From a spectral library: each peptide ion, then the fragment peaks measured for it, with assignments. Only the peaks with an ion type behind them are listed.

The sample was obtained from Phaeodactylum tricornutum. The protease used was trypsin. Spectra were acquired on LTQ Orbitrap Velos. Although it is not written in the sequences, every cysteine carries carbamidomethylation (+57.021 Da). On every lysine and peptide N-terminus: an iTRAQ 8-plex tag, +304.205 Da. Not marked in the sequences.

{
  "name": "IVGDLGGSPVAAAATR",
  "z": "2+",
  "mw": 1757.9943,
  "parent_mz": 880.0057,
  "mz": [112.087, 157.097, 158.092, 169.134, 175.119, 197.128, 259.139, 268.166, 276.167, 305.211, 339.202, 347.203, 390.300, 410.242, 418.295, 489.282, 489.371, 517.363, 560.314, 689.413, 739.414, 756.436, 843.469, 900.487, 957.511, 985.565, 1003.571, 1070.595, 1168.600, 1185.627, 1242.643, 1323.708, 1341.711],
  "i": [6, 6, 4, 5, 39, 5, 6, 11, 4, 35, 9, 7, 24, 7, 100, 6, 4, 22, 9, 22, 6, 23, 9, 9, 32, 7, 12, 68, 4, 8, 58, 4, 73],
  "label": ["imm. R-NH3", "internal VG", "y1-NH3", "internal PV-CO", "y1", "internal PV", "y2-NH3", "internal PVA", "y2", "intact tag", "internal PVAA", "y3", "a1", "internal PVAAA", "b1", "y5", "a2", "b2", "y6", "b4", "y8-NH3", "y8", "y9", "y10", "y11", "b8-H2O", "b8", "y12", "y13-NH3", "y13", "y14", "y15-H2O", "y15"]
}
Confidence in the match: high, 99%

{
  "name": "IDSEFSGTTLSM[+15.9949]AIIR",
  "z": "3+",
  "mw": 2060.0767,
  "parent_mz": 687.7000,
  "mz": [175.119, 288.203, 410.245, 418.294, 472.322, 533.320, 574.308, 619.360, 642.394, 681.697, 706.392, 749.394, 819.475, 896.464, 902.529, 920.522, 983.497, 1021.574, 1040.526, 1078.594, 1141.572, 1165.619, 1224.613],
  "i": [16, 100, 6, 41, 8, 6, 7, 11, 10, 69, 52, 37, 33, 22, 8, 32, 9, 7, 12, 11, 8, 9, 8],
  "label": ["y1", "y2", "y7 2+", "b1", "y4", "b2", "y11-H2O 2+", "y5", "y6-CH4SO", "prec-H2O 3+", "y6", "b4", "y7", "b5", "y8-H2O", "y8", "b6", "y9", "b7", "y10", "b8", "y11", "b9-H2O"]
}
Confidence in the match: high, 99%

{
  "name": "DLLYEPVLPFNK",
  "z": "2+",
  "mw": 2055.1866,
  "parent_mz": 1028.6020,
  "mz": [136.076, 169.133, 197.129, 211.144, 217.134, 227.103, 245.129, 293.112, 305.210, 310.212, 359.172, 420.237, 451.315, 505.324, 533.321, 565.360, 618.411, 646.404, 712.430, 781.473, 809.475, 910.517, 922.565, 938.511, 1035.562, 1106.636, 1118.687, 1134.635, 1247.715],
  "i": [8, 6, 9, 3, 6, 2, 4, 3, 10, 5, 7, 100, 15, 13, 50, 9, 13, 46, 3, 8, 51, 5, 5, 30, 6, 2, 6, 8, 3],
  "label": ["imm. Y", "internal PV-CO", "internal PV", "internal LP", "internal PF-CO", "internal EP", "internal PF", "internal YE", "intact tag", "internal PVL", "internal PFN", "b1", "y1", "a2", "b2", "y2", "a3", "b3", "y3", "a4", "b4", "a5", "y5", "b5", "b6", "a7", "y7", "b7", "b8"]
}
Confidence in the match: high, 99%